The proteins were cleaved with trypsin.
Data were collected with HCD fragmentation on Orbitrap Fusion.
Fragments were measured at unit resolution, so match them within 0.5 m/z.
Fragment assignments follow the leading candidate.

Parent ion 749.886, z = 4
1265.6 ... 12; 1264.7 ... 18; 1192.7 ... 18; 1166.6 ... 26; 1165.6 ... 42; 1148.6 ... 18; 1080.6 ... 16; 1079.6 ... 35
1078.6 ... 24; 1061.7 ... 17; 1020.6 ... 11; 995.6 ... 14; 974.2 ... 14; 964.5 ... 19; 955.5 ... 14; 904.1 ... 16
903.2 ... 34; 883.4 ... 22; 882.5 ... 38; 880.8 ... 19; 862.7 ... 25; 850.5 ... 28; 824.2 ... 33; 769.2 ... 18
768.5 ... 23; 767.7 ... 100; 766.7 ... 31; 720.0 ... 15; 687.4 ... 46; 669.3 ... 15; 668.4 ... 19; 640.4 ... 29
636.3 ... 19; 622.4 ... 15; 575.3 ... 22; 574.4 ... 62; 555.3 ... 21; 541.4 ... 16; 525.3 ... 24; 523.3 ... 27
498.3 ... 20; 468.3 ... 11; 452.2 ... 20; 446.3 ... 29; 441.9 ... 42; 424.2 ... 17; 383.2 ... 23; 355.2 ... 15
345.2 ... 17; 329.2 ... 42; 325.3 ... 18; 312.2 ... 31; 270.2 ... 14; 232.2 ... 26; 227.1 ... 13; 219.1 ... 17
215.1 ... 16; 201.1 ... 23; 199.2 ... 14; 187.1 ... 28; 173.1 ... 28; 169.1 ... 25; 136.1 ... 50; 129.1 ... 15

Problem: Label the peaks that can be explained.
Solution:
imm Y: 136.1
a2 or y3++: 173.1
b2: 201.1
y2-NH3: 215.1
y2: 232.2
b3: 329.2
y3: 345.2
y4: 446.3
b5: 525.3
y5: 574.4
y5 iso1: 575.3
b6: 622.4
y12++: 668.4
y6: 687.4
y7: 850.5
y17++: 903.2
y8: 964.5
y9: 1078.6
b11: 1079.6
b11 iso1: 1080.6
y10-NH3: 1148.6
y10: 1165.6
y10 iso1: 1166.6
b12: 1192.7
y11: 1264.7
y11 iso1: 1265.6

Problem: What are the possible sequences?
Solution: TVQPVPMGPDGLPVDASAVSNNYIQTLGR (near certain)

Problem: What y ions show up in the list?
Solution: y2, y3, y4, y5, y6, y7, y8, y9, y10, y11, y12 and y17.

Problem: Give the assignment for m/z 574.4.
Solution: m/z 574.4 is assigned as y5, that is, the last 5 residues (QTLGR), charge 1+.

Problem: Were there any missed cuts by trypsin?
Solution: No.